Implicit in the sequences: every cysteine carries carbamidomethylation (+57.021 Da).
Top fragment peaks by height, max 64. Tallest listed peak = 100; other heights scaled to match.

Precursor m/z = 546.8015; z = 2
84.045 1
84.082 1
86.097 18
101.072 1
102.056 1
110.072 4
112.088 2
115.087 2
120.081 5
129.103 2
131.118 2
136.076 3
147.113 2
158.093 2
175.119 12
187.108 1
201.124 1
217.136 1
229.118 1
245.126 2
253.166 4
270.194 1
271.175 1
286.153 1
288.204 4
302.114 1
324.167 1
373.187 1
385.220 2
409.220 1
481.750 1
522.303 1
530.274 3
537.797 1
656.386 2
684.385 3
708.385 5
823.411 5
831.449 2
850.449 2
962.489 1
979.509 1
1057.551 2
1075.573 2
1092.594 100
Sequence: LRDWLFSR [0.99]
Modifications: none
Theoretical neutral mass: 1091.5876 Da
Mass error: +0.8 ppm
Protein's organism: Streptomyces rimosus
Neutral mass: 1091.588 Da
Peaks accounted for:
86.097,immonium L/I
112.088,immonium R-17
120.081,immonium F
158.093,y1-17
175.119,y1
245.126,y2-17
253.166,b2-17
270.194,b2
286.153,b4^2
385.220,b3
409.220,y3
481.750,y7-17^2
522.303,y4
537.797,prec-18^2
656.386,a5
684.385,b5
708.385,y5
823.411,y6
831.449,b6
962.489,y7-17
979.509,y7
1092.594,prec

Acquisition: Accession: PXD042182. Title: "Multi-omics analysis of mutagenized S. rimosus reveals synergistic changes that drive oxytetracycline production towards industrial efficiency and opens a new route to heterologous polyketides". Organism: Streptomyces rimosus subsp. rimosus. The sample: material: cells. The protein sample was treated with trypsin for digestion. The spectra were recorded on Q Exactive HF. These are deconvoluted peaks, so an ion of higher charge, the precursor included, can appear at its 1+ m/z.